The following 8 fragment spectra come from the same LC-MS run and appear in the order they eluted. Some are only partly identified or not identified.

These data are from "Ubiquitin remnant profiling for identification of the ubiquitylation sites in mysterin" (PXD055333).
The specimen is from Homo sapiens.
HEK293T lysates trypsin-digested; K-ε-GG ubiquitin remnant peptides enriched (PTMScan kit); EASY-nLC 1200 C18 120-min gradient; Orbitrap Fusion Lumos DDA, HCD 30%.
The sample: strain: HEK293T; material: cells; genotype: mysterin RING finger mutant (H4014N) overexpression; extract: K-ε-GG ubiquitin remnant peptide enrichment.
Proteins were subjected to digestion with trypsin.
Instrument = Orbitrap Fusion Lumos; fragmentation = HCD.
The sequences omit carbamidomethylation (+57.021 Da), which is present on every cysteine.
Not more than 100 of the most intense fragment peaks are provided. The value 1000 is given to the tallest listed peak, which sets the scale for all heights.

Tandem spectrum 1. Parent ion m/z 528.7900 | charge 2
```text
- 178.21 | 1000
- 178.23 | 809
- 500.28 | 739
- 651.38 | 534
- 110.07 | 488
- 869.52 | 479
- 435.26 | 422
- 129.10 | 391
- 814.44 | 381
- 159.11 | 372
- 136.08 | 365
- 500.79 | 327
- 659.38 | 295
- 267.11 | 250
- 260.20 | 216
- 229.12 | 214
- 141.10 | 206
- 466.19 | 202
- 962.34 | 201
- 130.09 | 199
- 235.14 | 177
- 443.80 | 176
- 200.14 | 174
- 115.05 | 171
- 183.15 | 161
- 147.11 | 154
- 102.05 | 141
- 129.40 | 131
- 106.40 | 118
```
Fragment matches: none
Best match: none found
Neutral mass: 1055.565 Da

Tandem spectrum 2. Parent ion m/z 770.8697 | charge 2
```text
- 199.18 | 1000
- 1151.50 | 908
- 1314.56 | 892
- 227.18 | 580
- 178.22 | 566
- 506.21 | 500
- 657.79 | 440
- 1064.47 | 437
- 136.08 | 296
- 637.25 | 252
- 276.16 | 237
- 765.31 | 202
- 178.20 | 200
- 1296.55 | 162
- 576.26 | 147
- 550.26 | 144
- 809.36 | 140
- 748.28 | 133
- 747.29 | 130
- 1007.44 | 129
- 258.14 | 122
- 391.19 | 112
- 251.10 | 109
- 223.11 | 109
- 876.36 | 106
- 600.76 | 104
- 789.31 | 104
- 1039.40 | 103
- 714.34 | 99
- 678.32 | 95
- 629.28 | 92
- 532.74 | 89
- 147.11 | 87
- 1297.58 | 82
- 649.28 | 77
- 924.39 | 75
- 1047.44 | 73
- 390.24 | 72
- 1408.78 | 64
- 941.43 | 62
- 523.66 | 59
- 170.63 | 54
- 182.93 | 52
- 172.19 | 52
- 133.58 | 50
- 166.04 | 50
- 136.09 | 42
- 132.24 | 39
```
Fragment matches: none
Best match: unassigned
Neutral mass: 1539.725 Da

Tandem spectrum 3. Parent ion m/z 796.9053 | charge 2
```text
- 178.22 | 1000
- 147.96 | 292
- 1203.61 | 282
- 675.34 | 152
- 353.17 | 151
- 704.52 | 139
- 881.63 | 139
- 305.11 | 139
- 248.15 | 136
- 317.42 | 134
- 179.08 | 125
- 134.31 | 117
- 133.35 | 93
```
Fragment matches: 1203.61 (y11) | 675.34 (y6)
Best match: FK[+114.0429]NTEAIGNEVTR [0.60]
Neutral mass: 1591.796 Da

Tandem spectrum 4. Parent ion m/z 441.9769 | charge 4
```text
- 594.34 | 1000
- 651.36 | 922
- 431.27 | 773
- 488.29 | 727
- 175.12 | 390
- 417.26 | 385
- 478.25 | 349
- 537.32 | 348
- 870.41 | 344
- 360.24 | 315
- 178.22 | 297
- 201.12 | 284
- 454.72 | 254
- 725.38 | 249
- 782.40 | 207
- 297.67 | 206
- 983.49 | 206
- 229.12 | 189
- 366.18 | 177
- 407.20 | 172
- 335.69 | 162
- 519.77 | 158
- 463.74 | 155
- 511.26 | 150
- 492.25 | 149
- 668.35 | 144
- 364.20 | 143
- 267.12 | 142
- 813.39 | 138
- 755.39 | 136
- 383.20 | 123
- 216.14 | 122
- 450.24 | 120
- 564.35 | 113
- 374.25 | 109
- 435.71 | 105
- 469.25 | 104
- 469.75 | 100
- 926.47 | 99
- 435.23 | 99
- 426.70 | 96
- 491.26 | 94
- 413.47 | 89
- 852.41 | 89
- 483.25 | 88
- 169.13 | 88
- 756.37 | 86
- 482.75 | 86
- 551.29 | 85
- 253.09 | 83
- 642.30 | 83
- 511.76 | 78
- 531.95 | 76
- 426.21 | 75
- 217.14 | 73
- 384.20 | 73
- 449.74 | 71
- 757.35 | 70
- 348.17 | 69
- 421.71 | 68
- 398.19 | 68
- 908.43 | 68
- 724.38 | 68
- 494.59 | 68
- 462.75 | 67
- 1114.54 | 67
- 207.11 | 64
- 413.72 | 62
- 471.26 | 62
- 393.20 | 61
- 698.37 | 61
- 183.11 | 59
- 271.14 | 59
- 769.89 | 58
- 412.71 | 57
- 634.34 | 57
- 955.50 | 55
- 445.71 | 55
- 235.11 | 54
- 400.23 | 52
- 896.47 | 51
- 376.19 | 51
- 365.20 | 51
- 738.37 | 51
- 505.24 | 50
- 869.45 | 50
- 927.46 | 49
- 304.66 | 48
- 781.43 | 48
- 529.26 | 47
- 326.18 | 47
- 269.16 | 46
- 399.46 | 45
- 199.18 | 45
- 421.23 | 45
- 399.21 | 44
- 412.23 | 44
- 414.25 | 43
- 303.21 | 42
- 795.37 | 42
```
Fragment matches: none
Best match: unknown
Neutral mass: 1763.878 Da

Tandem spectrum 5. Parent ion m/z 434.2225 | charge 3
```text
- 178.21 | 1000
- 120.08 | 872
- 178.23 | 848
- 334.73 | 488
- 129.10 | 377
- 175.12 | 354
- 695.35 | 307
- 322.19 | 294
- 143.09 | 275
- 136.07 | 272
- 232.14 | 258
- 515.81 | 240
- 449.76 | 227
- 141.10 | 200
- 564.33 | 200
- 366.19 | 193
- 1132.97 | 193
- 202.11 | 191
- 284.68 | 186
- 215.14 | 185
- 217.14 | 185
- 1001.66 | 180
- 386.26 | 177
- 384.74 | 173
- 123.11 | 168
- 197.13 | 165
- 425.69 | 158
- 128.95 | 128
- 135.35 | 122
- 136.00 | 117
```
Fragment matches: none
Best match: unknown
Neutral mass: 1299.646 Da

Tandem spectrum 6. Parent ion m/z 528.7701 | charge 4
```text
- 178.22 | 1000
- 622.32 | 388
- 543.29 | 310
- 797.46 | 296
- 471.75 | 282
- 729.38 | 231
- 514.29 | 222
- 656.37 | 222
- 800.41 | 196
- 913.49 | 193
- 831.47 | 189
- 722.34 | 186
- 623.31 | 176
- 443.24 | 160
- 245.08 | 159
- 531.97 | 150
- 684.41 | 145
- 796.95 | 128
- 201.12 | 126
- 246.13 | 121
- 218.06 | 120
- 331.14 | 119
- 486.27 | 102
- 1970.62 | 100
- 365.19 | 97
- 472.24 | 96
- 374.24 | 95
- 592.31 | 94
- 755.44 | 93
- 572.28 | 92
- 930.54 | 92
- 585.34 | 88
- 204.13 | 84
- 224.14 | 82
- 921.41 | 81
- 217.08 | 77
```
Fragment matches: none
Best match: unassigned
Neutral mass: 2111.051 Da

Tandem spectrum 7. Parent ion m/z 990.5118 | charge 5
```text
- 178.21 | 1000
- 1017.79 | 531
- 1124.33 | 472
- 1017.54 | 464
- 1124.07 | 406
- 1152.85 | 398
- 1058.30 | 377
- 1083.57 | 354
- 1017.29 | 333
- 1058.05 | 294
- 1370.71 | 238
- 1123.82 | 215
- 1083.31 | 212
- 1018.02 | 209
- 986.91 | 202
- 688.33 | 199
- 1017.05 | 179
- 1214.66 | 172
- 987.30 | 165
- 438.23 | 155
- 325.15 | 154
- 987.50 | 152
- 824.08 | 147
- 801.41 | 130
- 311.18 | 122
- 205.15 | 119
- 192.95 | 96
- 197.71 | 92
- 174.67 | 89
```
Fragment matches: none
Best match: unidentified
Neutral mass: 4947.523 Da

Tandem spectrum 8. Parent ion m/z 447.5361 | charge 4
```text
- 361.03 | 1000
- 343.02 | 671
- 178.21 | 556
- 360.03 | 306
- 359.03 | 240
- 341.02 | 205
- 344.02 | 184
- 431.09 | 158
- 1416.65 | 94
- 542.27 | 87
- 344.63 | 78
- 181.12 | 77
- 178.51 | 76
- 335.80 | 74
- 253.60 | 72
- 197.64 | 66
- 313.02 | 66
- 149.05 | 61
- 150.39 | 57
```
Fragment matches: none
Best match: unknown
Neutral mass: 1786.115 Da